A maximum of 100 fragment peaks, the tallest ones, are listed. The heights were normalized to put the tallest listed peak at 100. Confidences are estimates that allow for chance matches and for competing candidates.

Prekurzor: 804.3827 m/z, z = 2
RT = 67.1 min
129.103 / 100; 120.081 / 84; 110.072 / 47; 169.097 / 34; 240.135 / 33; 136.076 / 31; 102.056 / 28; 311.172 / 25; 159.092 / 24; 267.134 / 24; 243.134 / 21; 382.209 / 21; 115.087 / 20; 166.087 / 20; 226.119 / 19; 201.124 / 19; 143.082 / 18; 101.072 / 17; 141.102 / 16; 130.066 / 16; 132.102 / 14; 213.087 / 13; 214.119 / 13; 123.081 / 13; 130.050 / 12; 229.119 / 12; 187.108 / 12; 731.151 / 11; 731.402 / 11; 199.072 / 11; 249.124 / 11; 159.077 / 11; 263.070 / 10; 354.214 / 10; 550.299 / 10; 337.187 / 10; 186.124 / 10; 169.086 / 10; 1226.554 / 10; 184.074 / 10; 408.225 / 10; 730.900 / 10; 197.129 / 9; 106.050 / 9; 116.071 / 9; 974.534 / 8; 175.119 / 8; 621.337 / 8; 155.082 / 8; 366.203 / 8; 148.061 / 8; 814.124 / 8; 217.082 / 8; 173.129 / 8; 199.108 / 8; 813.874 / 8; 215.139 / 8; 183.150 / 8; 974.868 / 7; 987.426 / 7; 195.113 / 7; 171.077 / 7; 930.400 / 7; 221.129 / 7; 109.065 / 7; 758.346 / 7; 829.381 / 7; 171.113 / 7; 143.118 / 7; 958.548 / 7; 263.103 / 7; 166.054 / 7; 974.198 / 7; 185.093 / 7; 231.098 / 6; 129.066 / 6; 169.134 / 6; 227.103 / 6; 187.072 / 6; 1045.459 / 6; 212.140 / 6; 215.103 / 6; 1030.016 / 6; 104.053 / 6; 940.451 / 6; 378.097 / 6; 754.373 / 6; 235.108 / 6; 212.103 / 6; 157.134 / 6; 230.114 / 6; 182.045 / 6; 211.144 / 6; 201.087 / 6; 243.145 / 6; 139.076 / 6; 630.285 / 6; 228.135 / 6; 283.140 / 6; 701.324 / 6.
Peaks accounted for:
m/z 166.087: y1
m/z 267.134: y2
m/z 930.400: y8
m/z 987.426: y9
m/z 1226.554: y12
m/z 143.082: b2
m/z 214.119: b3
m/z 311.172: b4
m/z 382.209: b5
m/z 550.299: b7
m/z 621.337: b8
m/z 249.124: y2-18
m/z 115.087: a2
m/z 186.124: a3
m/z 354.214: a5
m/z 212.103: int. GPG
m/z 226.119: int. AGP
m/z 240.135: int. AAP
m/z 283.140: int. PGQ
m/z 337.187: int. APAP
m/z 408.225: int. PAPAA
m/z 101.072: imm. Q
m/z 104.053: imm. M
m/z 120.081: imm. F
Best match: AAAPAPAAGPGQM(+15.99)SFTF
Chance of being right: 0.98
Competing matches: none close
Elemental formula: C72H106N18O22S
Calculated mass: 1606.7450 Da
Mass error: +3.6 ppm
Bonds covered: 9 of 16
Source protein: ATP synthase F(1) complex subunit delta, mitochondrial (Atp5f1d, Q9D3D9)
Observed mass: 1606.751 Da

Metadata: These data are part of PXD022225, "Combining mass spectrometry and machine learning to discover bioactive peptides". Derived from Mus musculus. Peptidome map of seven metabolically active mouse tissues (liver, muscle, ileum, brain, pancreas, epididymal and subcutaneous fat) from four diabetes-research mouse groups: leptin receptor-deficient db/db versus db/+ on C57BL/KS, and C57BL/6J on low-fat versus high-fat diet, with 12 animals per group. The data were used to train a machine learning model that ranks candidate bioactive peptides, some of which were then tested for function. Sample conditions: material: brain; strain: C57BL/KS; genotype: Lepr db/+; health: lean control; time: age 15 weeks. The peptides were analyzed without enzymatic digestion. Tandem mass spectra were obtained by HCD.